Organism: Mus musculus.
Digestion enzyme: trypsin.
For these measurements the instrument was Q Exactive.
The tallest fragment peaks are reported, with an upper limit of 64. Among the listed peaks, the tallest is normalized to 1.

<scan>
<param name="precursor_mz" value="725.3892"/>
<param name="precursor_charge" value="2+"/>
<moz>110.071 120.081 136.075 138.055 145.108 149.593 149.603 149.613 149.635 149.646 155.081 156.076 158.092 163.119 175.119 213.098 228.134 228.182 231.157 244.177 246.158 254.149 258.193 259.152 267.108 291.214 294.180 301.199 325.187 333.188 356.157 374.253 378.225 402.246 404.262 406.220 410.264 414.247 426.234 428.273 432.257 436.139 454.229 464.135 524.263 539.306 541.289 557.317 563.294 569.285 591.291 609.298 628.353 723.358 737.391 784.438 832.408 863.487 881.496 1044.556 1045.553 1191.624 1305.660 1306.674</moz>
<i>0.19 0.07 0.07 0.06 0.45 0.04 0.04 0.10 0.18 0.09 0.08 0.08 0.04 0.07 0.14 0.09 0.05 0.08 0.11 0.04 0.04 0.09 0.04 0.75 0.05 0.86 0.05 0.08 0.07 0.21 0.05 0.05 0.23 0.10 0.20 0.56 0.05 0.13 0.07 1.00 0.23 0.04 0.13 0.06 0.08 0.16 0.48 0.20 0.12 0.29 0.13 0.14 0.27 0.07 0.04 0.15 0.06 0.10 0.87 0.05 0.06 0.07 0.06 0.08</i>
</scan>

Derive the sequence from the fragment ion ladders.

The precursor's neutral mass is 1448.764 Da, given m/z 725.3892 and charge 2+.

y ions read from the C-terminal end; the starting point is water plus a proton (19.018):
y1 291.214: +272.196 = K(+144.10)
y2 428.273: +137.059 = H
y3 557.317: +129.044 = E
y4 628.353: +71.036 = A
y? 784.438: +156.085 = possibly R, or G + V (order not shown)
y? 881.496: +97.058 = P
y? 1044.556: +163.060 = Y
y? 1191.624: +147.068 = F
Delta mass, final y ion to intact peptide (MH+): 258.15 = N with the terminal +144.10

The b ions, taken from the N-terminus, build up from a proton (1.007):
b1 259.152: +258.145 = N with the terminal +144.10
b2 406.220: +147.068 = F
b3 569.285: +163.065 = Y
b5 723.358: +154.073 = possibly G + P (order not shown)

Between the cleavages of b 723.358 and y 784.438, by the precursor mass: 57.02 = G
Between the cleavages of b 723.358 and y 628.353, by the precursor mass: 99.07 = V

The matching sequence is (+144.10)-NFYPGVAEHK(+144.10), which has a calculated mass of 1448.766 Da.

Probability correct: 0.99
Assigned peaks:
  428.273 y2
  881.496 y7
  291.214 y1
  259.152 b1
  406.220 b2
  541.289 a3
  145.108 intact tag
  569.285 b3
  628.353 y4
  378.225 a2
  557.317 y3
  110.071 Imm-H
  539.306 y3-H2O
  784.438 y6
  454.229 PGVAE internal
  591.291 PGVAEH internal
  231.157 a1
  863.487 y7-H2O
  254.149 PGV internal
  155.081 PG internal
  136.075 Imm-Y
  325.187 PGVA internal
  1191.624 y9
  723.358 b5
  120.081 Imm-F
  228.134 GVA internal
  410.264 y2-H2O
  1044.556 y8
  267.108 EH internal